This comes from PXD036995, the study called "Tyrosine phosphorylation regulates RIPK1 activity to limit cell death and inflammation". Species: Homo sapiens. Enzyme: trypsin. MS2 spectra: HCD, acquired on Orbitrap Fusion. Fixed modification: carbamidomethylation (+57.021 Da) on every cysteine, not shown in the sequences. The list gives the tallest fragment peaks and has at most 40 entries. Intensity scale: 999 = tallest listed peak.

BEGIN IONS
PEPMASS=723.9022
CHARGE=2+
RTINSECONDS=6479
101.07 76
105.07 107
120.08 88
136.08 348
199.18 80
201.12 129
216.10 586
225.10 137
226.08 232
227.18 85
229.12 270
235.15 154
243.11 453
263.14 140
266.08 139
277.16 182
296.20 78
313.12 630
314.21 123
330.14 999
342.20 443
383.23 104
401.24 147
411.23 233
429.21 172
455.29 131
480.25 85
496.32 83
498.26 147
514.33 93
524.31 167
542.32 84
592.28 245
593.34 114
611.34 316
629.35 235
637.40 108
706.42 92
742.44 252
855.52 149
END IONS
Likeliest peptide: no confident match
Measured neutral mass: 1445.790 Da